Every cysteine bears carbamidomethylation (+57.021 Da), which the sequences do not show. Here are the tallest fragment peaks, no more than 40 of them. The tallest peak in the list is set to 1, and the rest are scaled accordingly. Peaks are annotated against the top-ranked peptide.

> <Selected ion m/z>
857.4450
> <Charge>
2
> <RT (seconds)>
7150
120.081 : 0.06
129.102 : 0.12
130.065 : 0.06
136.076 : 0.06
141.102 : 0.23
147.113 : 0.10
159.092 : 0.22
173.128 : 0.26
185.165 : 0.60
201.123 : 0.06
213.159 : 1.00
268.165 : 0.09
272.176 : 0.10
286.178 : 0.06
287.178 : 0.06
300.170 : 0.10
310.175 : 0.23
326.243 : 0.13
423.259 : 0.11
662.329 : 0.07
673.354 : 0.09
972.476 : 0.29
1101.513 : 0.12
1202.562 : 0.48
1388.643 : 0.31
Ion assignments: y1 (147.113), y2 (310.175), y3 (423.259), y5 (673.354), y8 (972.476), y9 (1101.513), y10 (1202.562), y11 (1388.643), b2 (213.159), b3 (326.243), y1-18 (129.102), a2 (185.165), IW-28 internal (272.176), IW internal (300.170), Imm-Y (136.076), Imm-W (159.092)
Peptide candidates:
#1 VIIWTENGQSYIYK (confidence 0.99)
Mods: none
Chemical formula: C81H120N18O23
Calculated mass: 1712.8774 Da
Protein: WD repeat-containing protein 7 (Wdr7, Q920I9)
Position in protein: 271-284
Observed mass: 1712.875 Da
Order taken from the database: V1-I2, N7-Q9, S10-Y11

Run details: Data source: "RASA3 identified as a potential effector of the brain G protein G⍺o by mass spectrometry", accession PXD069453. The sample comes from Mus musculus. The sample: material: whole brain lysate immunoprecipitate; treatment: control IgG IP; extract: gel plug in-gel tryptic digest. Protein cleavage by trypsin. Instrument | Q Exactive Plus.